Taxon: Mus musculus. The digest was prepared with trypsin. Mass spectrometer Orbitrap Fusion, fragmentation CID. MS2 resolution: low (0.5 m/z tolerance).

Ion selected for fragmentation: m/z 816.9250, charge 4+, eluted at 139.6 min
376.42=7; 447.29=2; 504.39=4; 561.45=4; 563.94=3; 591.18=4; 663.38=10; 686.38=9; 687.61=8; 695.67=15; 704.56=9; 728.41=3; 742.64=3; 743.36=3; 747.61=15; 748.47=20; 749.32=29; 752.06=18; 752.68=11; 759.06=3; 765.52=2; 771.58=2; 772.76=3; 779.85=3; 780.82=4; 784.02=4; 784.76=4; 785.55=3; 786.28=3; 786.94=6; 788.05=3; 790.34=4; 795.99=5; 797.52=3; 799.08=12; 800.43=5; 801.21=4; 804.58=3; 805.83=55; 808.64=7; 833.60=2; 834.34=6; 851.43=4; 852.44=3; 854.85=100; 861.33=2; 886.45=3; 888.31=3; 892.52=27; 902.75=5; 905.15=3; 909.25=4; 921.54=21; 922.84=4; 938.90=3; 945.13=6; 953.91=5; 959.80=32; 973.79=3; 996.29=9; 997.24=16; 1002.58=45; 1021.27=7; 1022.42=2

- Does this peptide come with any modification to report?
  Yes, the peptide carries carbamidomethylation on C10, a TMT 6/10/11-plex tag on K18 and a TMT 6/10/11-plex tag on K24.

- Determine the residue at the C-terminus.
  Lysine (K).

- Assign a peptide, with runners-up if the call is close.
  FIQDSIFGLC(cam)PHMTEDNK(tmt)DLIQGK(tmt)
Match probability: 99%

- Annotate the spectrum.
  y18³⁺: 854.85
y17³⁺: 805.83
y22³⁺: 1002.58
y21³⁺: 959.80
y19³⁺: 892.52
y20³⁺: 921.54
y14³⁺: 695.67
y13³⁺: 663.38
b6: 704.56
b6-H2O: 686.38
y1: 376.42
y6: 902.75
b4: 504.39
y3: 561.45

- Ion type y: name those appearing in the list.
  y1, y3, y6, y13, y14, y17, y18, y19, y20, y21 and y22.

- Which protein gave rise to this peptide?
  Protein disulfide-isomerase A3 (Pdia3, P27773), residues 235 to 258.

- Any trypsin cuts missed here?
  1, C-terminal to K18.

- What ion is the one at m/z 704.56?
  The ion at m/z 704.56 is b6, corresponding to the first 6 residues (FIQDSI), charge 1+.